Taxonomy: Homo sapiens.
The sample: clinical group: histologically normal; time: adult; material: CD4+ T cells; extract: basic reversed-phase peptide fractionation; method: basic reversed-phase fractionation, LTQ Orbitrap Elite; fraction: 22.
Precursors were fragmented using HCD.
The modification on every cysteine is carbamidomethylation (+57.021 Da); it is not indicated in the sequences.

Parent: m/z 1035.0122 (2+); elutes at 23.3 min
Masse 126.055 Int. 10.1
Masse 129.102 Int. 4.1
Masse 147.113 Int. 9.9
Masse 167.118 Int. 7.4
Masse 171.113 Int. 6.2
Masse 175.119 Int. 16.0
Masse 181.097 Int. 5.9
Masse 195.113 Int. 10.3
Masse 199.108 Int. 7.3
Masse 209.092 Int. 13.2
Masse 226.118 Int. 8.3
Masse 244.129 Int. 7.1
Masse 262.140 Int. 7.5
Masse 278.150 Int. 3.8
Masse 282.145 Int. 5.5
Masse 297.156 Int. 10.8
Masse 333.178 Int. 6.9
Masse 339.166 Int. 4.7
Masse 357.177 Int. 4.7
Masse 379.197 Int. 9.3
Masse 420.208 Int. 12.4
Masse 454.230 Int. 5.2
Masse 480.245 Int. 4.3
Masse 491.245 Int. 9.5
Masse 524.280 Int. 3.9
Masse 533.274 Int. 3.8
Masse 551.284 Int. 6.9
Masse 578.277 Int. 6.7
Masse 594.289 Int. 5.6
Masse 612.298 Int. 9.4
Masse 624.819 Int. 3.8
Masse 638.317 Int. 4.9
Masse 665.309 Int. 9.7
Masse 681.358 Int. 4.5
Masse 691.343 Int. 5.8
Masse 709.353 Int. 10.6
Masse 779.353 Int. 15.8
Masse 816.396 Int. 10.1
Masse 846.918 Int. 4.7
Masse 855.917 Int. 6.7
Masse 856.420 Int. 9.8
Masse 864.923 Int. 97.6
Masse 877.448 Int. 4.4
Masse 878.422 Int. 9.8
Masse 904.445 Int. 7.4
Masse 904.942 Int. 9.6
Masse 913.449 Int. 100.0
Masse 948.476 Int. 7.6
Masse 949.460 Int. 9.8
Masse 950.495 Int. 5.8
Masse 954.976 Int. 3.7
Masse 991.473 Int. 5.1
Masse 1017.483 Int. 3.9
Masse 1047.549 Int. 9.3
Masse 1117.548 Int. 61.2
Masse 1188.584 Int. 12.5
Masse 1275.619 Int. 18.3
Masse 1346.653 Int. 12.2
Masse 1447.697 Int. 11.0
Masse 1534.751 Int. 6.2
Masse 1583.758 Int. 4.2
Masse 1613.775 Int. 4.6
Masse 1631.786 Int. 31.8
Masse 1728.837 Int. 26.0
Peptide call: AATPPPSTASAPAAVNSSASADK [firm, 99%]
Modified residues: none; Chemical formula: C86H141N25O34; Calculated monoisotopic mass: 2068.0073 Da; Error: +1.2 ppm; Intensity explained: 80%; Bonds covered: 18 of 22; Protein: Poly [ADP-ribose] polymerase 1 (PARP1, P09874); Protein positions: 366-388; Taxon: Homo sapiens; Neutral mass: 2068.010 Da; Order not shown by the fragments: A1-T3, P6-S7, P12-A13
Annotation:
Masse 126.055 Int. 10.1 ?
Masse 129.102 Int. 4.1 y(1)-18
Masse 147.113 Int. 9.9 y(1)
Masse 167.118 Int. 7.4 PP-28 internal
Masse 171.113 Int. 6.2 AV internal
Masse 175.119 Int. 16.0 ?
Masse 181.097 Int. 5.9 TP-18 internal
Masse 195.113 Int. 10.3 PP internal
Masse 199.108 Int. 7.3 TP internal
Masse 209.092 Int. 13.2 ?
Masse 226.118 Int. 8.3 b(3)-18
Masse 244.129 Int. 7.1 b(3)
Masse 262.140 Int. 7.5 y(2)
Masse 278.150 Int. 3.8 ?
Masse 282.145 Int. 5.5 PPS internal
Masse 297.156 Int. 10.8 ?
Masse 333.178 Int. 6.9 y(3)
Masse 339.166 Int. 4.7 ?
Masse 357.177 Int. 4.7 PSTA internal
Masse 379.197 Int. 9.3 PPPS internal
Masse 420.208 Int. 12.4 y(4)
Masse 454.230 Int. 5.2 PPSTA internal
Masse 480.245 Int. 4.3 PPPST internal
Masse 491.245 Int. 9.5 y(5)
Masse 524.280 Int. 3.9 ?
Masse 533.274 Int. 3.8 ?
Masse 551.284 Int. 6.9 PPPSTA internal
Masse 578.277 Int. 6.7 y(6)
Masse 594.289 Int. 5.6 ?
Masse 612.298 Int. 9.4 ?
Masse 624.819 Int. 3.8 ?
Masse 638.317 Int. 4.9 y(14)^2
Masse 665.309 Int. 9.7 y(7)
Masse 681.358 Int. 4.5 ?
Masse 691.343 Int. 5.8 ?
Masse 709.353 Int. 10.6 ?
Masse 779.353 Int. 15.8 y(8)
Masse 816.396 Int. 10.1 y(18)^2
Masse 846.918 Int. 4.7 ?
Masse 855.917 Int. 6.7 y(19)-18^2
Masse 856.420 Int. 9.8 y(19)-18^2+i
Masse 864.923 Int. 97.6 y(19)^2
Masse 877.448 Int. 4.4 ?
Masse 878.422 Int. 9.8 y(9)
Masse 904.445 Int. 7.4 y(20)-18^2
Masse 904.942 Int. 9.6 y(20)-17^2
Masse 913.449 Int. 100.0 y(20)^2
Masse 948.476 Int. 7.6 ?
Masse 949.460 Int. 9.8 y(10)
Masse 950.495 Int. 5.8 ?
Masse 954.976 Int. 3.7 y(21)-18^2
Masse 991.473 Int. 5.1 ?
Masse 1017.483 Int. 3.9 ?
Masse 1047.549 Int. 9.3 ?
Masse 1117.548 Int. 61.2 y(12)
Masse 1188.584 Int. 12.5 y(13)
Masse 1275.619 Int. 18.3 y(14)
Masse 1346.653 Int. 12.2 y(15)
Masse 1447.697 Int. 11.0 y(16)
Masse 1534.751 Int. 6.2 ?
Masse 1583.758 Int. 4.2 ?
Masse 1613.775 Int. 4.6 y(18)-18
Masse 1631.786 Int. 31.8 y(18)
Masse 1728.837 Int. 26.0 y(19)